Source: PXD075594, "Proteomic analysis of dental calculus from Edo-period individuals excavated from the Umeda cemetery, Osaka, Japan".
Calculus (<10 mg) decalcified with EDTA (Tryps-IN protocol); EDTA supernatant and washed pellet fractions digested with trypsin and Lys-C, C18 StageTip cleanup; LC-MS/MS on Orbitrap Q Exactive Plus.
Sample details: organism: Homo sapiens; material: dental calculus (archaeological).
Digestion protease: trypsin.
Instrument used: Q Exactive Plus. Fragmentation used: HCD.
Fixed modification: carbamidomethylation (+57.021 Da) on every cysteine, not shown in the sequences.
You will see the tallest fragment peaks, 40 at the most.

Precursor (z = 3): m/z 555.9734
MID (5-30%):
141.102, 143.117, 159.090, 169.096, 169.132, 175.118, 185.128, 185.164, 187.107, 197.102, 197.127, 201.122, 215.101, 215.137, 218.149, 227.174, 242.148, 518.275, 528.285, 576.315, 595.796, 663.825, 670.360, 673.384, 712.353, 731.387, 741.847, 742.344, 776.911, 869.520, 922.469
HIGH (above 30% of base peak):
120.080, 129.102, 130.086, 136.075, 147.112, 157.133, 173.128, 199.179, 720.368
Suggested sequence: LILLRHGESEWNAK (0.90)
Calculated mass: 1664.8998 Da | Intensity explained: 44% | Bond coverage: 5 of 13 | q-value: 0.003 | Neutral mass: 1664.898 Da
Ions assigned: y1-H2O 129.102, y1-NH3 130.086, y1 147.112, imm W 159.090, a2 199.179, y2-NH3 201.122, y2 218.149, b2 227.174, y13 3+ 518.275, y11 2+ 663.825, y12 2+ 720.368, y13 2+ 776.911